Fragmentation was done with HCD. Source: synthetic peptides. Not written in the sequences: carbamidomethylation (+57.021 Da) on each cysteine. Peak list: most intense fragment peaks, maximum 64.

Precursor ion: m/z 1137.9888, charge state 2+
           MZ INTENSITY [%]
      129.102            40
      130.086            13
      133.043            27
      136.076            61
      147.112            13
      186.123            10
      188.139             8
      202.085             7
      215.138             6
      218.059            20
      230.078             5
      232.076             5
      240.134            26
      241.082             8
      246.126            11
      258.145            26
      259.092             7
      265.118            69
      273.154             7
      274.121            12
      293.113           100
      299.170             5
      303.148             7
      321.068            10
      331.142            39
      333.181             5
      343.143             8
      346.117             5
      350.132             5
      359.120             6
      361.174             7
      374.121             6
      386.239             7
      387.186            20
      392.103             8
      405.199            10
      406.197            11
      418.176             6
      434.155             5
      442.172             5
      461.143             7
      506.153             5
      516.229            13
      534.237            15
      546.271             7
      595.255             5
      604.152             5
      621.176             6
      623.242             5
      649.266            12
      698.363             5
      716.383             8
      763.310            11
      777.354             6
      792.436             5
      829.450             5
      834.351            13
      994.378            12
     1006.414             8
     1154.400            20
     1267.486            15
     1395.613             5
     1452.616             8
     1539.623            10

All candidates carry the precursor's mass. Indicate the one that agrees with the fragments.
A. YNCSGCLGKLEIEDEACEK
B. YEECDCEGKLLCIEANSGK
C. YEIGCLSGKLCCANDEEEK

Choice C, YEIGCLSGKLCCANDEEEK. The b and y ions that match come to 2 for A, 2 for B and 15 for C.

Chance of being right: 0.99
Annotation: 129.102 -> y1-H2O, 130.086 -> y1-NH3, 133.043 -> immonium C(cam), 136.076 -> immonium Y, 147.112 -> y1, 186.123 -> int(GK), 218.059 -> int(GC), 230.078 -> int(ND), 232.076 -> int(CA), 241.082 -> int(EE-H2O), 246.126 -> int(CL-CO), 258.145 -> y2-H2O, 259.092 -> int(EE), 265.118 -> a2, 273.154 -> int(SGK), 274.121 -> int(CL), 293.113 -> b2, 321.068 -> int(CC), 331.142 -> int(IGC), 346.117 -> int(CAN), 359.120 -> int(NDE), 374.121 -> int(DEE), 386.239 -> int(LSGK), 387.186 -> y3-H2O, 392.103 -> int(CCA), 405.199 -> y3, 406.197 -> b3, 418.176 -> int(GCLS), 434.155 -> int(LCC), 461.143 -> int(CAND), 516.229 -> y4-H2O, 534.237 -> y4, 595.255 -> a5, 623.242 -> b5, 649.266 -> y5, 763.310 -> y6, 834.351 -> y7, 994.378 -> y8, 1154.400 -> y9, 1267.486 -> y10, 1395.613 -> y11, 1452.616 -> y12, 1539.623 -> y13